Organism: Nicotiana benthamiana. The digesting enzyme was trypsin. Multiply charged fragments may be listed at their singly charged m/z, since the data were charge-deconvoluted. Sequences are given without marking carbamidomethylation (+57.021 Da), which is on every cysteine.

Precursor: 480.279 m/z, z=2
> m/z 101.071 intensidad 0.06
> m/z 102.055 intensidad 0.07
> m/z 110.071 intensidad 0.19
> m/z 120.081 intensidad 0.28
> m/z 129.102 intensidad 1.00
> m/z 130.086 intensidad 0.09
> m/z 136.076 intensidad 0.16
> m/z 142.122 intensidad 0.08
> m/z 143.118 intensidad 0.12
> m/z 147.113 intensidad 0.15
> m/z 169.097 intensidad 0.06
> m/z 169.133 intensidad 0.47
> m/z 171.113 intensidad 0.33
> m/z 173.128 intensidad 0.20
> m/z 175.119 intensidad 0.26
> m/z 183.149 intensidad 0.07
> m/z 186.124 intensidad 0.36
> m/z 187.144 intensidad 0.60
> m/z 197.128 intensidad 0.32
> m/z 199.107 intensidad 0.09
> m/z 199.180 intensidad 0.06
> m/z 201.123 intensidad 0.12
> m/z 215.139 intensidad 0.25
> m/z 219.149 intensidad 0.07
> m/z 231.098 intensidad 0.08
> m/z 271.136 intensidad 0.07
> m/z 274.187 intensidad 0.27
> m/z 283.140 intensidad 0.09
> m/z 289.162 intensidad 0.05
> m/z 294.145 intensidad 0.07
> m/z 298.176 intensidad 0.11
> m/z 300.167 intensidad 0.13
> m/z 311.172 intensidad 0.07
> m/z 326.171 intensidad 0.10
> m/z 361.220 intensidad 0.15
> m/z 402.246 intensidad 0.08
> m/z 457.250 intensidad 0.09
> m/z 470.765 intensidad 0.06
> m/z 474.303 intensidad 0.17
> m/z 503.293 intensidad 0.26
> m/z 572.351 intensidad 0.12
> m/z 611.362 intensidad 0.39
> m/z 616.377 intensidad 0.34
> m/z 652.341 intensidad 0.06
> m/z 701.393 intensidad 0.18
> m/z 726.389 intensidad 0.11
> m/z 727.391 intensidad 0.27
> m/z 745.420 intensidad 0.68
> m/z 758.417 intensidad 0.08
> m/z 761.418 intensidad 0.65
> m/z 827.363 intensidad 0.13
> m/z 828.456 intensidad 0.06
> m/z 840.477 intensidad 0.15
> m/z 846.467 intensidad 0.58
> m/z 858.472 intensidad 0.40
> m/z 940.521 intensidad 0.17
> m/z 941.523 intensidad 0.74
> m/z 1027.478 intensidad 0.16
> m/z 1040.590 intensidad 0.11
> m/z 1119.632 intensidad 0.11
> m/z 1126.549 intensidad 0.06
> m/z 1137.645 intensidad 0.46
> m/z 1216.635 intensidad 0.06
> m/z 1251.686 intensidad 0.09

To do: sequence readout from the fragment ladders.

Precursor at m/z 480.279 and 2+, hence neutral mass 958.543 Da.

y series, C-terminal end first, starting from the mass of water plus a proton (19.018):
y1 175.119: +156.101 = R
y2 289.162: +114.043 = N
y3 402.246: +113.084 = L/I
y4 503.293: +101.047 = T
y5 616.377: +113.084 = L/I
y6 745.420: +129.043 = E
y7 846.467: +101.047 = T
Subtracting the last y ion from MH+: 113.08 = L/I

Match: ITELTLNR, calculated mass 958.545 Da. Note that the steps do not separate L from I.

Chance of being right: 0.99
Annotation: [(102.055, "immonium E"), (175.119, "y1+"), (187.144, "a2+"), (197.128, "b2-H2O+"), (215.139, "b2+"), (289.162, "y2+"), (326.171, "b3-H2O+"), (402.246, "y3+"), (503.293, "y4+"), (616.377, "y5+"), (745.420, "y6+"), (828.456, "y7-H2O+"), (846.467, "y7+")]